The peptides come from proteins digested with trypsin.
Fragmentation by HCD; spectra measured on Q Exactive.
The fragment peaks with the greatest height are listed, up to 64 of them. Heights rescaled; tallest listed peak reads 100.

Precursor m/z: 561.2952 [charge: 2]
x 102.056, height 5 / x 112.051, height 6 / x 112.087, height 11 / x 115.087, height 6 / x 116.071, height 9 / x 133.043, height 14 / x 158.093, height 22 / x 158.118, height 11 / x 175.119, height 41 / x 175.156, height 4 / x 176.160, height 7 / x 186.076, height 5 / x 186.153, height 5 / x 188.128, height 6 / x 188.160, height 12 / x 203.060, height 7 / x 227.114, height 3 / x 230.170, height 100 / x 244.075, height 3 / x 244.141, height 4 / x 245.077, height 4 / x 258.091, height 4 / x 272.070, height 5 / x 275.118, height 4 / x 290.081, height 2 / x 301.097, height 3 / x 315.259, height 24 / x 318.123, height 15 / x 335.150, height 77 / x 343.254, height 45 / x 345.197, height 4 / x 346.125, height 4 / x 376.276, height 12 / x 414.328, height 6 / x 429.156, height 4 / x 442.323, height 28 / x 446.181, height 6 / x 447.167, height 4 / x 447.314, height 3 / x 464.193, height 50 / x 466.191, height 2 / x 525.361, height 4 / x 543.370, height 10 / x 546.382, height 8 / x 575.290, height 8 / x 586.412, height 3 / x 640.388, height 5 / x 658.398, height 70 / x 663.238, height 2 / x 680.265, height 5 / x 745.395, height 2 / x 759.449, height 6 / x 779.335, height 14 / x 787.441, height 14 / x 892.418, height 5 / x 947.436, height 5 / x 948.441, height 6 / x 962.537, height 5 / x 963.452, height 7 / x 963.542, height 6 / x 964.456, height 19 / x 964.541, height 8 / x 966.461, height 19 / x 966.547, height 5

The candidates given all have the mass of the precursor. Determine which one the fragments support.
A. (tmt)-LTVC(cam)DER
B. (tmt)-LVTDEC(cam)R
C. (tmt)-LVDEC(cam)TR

Option B. Matches (b and y ions) = 4 for A, 10 for B and 5 for C.

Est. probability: 0.99
Peak identities: 230.170 -> cleaved tag, 335.150 -> y2, 658.398 -> b4, 464.193 -> y3, 343.254 -> b1, 175.119 -> y1, 442.323 -> b2, 315.259 -> a1, 158.093 -> y1-NH3, 318.123 -> y2-NH3, 787.441 -> b5, 133.043 -> C(cam) immonium, 779.335 -> y6, 112.087 -> R-NH3 immonium, 543.370 -> b3, 446.181 -> y3-H2O, 759.449 -> a5, 414.328 -> a2, 102.056 -> E immonium, 680.265 -> y5, 640.388 -> b4-H2O, 272.070 -> int(EC(cam)-H2O), 447.167 -> y3-NH3, 525.361 -> b3-H2O, 245.077 -> int(DE), 346.125 -> int(TDE), 290.081 -> int(EC(cam)), 663.238 -> y5-NH3